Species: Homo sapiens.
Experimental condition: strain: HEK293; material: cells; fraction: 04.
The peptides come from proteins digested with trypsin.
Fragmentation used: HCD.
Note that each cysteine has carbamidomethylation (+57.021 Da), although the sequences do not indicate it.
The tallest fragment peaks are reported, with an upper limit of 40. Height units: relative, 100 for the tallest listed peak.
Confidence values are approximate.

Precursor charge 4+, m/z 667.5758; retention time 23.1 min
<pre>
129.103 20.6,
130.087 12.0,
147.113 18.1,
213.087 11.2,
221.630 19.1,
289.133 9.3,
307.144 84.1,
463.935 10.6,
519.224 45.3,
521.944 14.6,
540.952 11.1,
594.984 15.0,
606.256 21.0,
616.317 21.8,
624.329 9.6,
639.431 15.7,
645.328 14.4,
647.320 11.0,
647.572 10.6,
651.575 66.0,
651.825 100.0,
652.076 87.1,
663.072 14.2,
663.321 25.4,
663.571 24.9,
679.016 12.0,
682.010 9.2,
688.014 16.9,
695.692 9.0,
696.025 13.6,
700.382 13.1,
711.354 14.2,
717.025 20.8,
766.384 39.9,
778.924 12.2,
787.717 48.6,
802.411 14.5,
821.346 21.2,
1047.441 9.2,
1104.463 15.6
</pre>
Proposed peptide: RREPQAPRQPSLM(ox)GPESQSPDCK
Confidence: 0.90
Chemical formula: C108H179N37O38S2
Calculated mass: 2666.2653 Da
Precursor mass error: +3.3 ppm
Neutral mass: 2666.274 Da
Residues whose order the peaks leave open: R1-E3, P4-M13, P15-E16, P20-D21
Fragment ions: y1-H2O = 129.10, y1-NH3 = 130.09, y1 = 147.11, int. PD = 213.09, b3 2+ = 221.63, y2-H2O = 289.13, y2 = 307.14, y4 = 519.22, b13 3+ = 521.94, b14 3+ = 540.95, y5 = 606.26, b16 3+ = 616.32, b17 3+ = 645.33, prec-CH4SO 4+ = 651.58, prec-CH4SO 4+ 13C = 651.83, prec-CH4SO 4+ 13C2 = 652.08, prec-H2O 4+ = 663.07, prec-NH3 4+ = 663.32, prec-NH3 4+ 13C = 663.57, b18 3+ = 688.01, b12-NH3 2+ = 700.38, b19 3+ = 717.03, b21 3+ = 787.72, b14-NH3 2+ = 802.41, y7 = 821.35, y9 = 1047.44, y10 = 1104.46